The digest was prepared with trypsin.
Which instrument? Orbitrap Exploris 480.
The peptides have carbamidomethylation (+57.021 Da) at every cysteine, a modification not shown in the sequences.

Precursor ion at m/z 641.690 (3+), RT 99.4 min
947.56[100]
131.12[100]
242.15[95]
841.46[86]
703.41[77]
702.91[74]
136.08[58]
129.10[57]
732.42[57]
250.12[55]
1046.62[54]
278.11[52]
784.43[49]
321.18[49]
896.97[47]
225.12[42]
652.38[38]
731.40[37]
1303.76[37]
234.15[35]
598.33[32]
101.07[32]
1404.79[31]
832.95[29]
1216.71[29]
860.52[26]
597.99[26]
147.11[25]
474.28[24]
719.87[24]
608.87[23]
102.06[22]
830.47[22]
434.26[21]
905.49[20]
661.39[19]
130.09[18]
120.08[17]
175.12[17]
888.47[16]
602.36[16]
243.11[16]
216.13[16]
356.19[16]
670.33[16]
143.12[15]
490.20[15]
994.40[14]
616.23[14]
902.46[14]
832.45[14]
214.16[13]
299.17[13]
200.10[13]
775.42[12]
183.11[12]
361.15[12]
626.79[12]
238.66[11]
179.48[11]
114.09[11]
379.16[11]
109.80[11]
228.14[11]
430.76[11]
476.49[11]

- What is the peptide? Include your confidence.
  IQNYTSGLVSKANLLSSK
Chance of being right: 99%

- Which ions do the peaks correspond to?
  147.11 is y1; 234.15 is y2; 321.18 is y3; 434.26 is y4; 661.39 is y6; 732.42 is y7; 860.52 is y8; 430.76 is y8++; 947.56 is y9; 474.28 is y9++; 1046.62 is y10; 1216.71 is y12; 608.87 is y12++; 1303.76 is y13; 652.38 is y13++; 1404.79 is y14; 702.91 is y14++; 784.43 is y15++; 841.46 is y16++; 905.49 is y17++; 242.15 is b2; 356.19 is b3; 129.10 is y1-H2O; 130.09 is y1-NH3; 216.13 is y2-H2O; 832.45 is y16-H2O++; 832.95 is y16-NH3++; 896.97 is y17-NH3++; 225.12 is b2-NH3; 214.16 is a2; 228.14 is int NL; 243.11 is int QN; 250.12 is int NY-CO; 278.11 is int NY; 299.17 is int ANL; 361.15 is int NYT-H2O; 379.16 is int NYT; 101.07 is Q immonium; 136.08 is Y immonium; 703.41 is y14++ M+1